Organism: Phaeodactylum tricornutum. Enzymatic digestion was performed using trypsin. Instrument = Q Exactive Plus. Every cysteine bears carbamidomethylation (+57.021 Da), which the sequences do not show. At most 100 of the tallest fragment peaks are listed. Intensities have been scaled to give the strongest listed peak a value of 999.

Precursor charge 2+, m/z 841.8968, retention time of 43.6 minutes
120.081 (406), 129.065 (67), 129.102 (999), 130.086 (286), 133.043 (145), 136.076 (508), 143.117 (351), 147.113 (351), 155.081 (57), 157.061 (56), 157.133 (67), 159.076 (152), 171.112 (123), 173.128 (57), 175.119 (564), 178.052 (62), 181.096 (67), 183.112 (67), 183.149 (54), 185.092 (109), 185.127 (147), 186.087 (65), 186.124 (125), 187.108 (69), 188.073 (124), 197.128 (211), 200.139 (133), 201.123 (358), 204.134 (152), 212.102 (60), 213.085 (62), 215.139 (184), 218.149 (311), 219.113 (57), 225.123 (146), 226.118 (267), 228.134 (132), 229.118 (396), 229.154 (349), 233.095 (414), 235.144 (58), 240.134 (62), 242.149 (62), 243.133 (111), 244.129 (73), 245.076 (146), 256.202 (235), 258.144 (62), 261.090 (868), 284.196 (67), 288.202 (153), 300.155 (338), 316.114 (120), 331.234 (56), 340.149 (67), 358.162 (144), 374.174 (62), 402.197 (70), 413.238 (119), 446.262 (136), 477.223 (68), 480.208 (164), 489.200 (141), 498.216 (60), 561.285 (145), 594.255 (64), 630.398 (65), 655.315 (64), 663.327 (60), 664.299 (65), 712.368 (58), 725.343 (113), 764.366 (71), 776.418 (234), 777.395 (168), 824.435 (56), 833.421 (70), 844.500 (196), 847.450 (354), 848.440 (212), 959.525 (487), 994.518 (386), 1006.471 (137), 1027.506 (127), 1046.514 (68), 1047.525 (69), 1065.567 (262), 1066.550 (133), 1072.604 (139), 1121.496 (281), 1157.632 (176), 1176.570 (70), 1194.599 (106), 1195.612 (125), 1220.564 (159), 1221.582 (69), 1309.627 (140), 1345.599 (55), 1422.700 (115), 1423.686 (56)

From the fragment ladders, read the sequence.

In neutral form, the 2+ precursor at m/z 841.8968 has a mass of 1681.779 Da.

From a start of water plus a proton (19.018), the y ions read from the C-terminal end:
y1 147.113: +128.095 = K
y2 218.149: +71.036 = A
y3 331.234: +113.085 = L/I
y4 446.262: +115.028 = D
y5 561.285: +115.023 = D
y7 776.418: +215.133 = possibly K + S
y8 847.450: +71.032 = A
y9 994.518: +147.068 = F
y11 1194.599: +200.081 = possibly A + E
y12 1309.627: +115.028 = D
y13 1422.700: +113.073 = L/I
From the end of the y ladder to the whole peptide (MH+): 260.09 = possibly E + M

b ladder, starting at 1.007 for a proton, read from the N-terminus:
b2 261.090: +260.083 = possibly E + M
b3 374.174: +113.084 = L/I
b4 489.200: +115.026 = D

Putting the steps together: {260.083}LD{200.081}FA{215.133}DDLAK. This is not a full sequence. L is written for L/I.

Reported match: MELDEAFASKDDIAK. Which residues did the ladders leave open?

260.083: ME, 260.083 by calculation
200.081: EA, 200.080 by calculation
215.133: SK, 215.127 by calculation
The peptide's calculated mass is 1681.787 Da.

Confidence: probable
Annotated peaks: 129.102 = y1-H2O, 261.090 = b2, 233.095 = a2, 120.081 = Imm-F, 994.518 = y9, 201.123 = y2-NH3, 847.450 = y8, 147.113 = y1, 300.155 = internal-DIA, 218.149 = y2, 130.086 = y1-NH3, 776.418 = y7, 561.285 = y5, 358.162 = internal-ELD, 489.200 = b4, 1309.627 = y12, 446.262 = y4, 200.139 = y2-H2O, 1195.612 = y11 13C, 316.114 = internal-DEA, 1422.700 = y13, 1194.599 = y11, 402.197 = internal-ASKD, 340.149 = internal-ELD-H2O, 655.315 = y12²⁺, 374.174 = b3, 331.234 = y3